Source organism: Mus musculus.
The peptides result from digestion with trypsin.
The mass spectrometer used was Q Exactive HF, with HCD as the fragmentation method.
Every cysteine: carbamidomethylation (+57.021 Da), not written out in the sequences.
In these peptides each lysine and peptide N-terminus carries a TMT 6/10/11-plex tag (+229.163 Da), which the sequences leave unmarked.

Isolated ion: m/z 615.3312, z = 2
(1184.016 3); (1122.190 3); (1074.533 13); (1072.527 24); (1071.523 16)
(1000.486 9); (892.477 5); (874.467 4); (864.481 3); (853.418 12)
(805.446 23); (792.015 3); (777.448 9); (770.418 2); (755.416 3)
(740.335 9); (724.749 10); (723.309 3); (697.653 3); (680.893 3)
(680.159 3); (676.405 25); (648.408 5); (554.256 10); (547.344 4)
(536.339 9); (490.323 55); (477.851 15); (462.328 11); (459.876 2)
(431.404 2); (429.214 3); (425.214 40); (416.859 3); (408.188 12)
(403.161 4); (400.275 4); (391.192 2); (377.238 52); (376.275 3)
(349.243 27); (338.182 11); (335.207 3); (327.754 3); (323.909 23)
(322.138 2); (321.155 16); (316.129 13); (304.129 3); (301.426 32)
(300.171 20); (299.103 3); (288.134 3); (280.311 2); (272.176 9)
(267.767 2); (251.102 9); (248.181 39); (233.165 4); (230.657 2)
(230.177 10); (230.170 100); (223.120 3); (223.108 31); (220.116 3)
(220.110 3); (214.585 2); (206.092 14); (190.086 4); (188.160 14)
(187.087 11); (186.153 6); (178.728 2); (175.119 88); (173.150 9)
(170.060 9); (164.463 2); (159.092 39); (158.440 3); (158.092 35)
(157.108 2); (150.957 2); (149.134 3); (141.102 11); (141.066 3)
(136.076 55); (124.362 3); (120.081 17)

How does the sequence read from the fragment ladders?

Precursor at m/z 615.3312 and 2+, hence neutral mass 1228.648 Da.

y series, C-terminal residue first, counted from water plus a proton (19.018):
y1 175.119: +156.101 = R
y2 338.182: +163.063 = Y
y3 425.214: +87.032 = S
y4 554.256: +129.042 = E
y5 740.335: +186.079 = W
y6 853.418: +113.083 = L/I
End of the y ladder to MH+: 376.24 = F with the terminal +229.16

b series, N-terminal residue first, counted from a proton (1.007):
b1 377.238: +376.231 = F with the terminal +229.16
b2 490.323: +113.085 = L/I
b3 676.405: +186.082 = W
b4 805.446: +129.041 = E
b5 892.477: +87.031 = S
From the last b ion to the whole peptide (MH+, less water): 319.17 = perhaps R + Y (order unknown)

The sequence assigned to this spectrum is FLWESYR, and its computed mass is 1228.644 Da. Note that the steps do not separate L from I.

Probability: 99%
Peak annotations: {"imm. F": 120.081, "imm. Y": 136.076, "y(1)-H2O+": 157.108, "y(1)-NH3+": 158.092, "imm. W": 159.092, "y(1)+": 175.119, "int. SY-CO": 223.108, "tag ion": 230.170, "int. SY": 251.102, "int. LW-CO": 272.176, "int. WE-CO": 288.134, "int. LW": 300.171, "int. WE": 316.129, "y(2)-NH3+": 321.155, "y(2)+": 338.182, "a(1)+": 349.243, "b(1)+": 377.238, "int. WES": 403.161, "y(3)-NH3+": 408.188, "y(3)+": 425.214, "int. LWE": 429.214, "a(2)+": 462.328, "b(2)+": 490.323, "y(4)+": 554.256, "a(3)+": 648.408, "b(3)+": 676.405, "y(5)-NH3+": 723.309, "y(5)+": 740.335, "a(4)+": 777.448, "b(4)+": 805.446, "y(6)+": 853.418, "a(5)+": 864.481, "b(5)-H2O+": 874.467, "b(5)+": 892.477}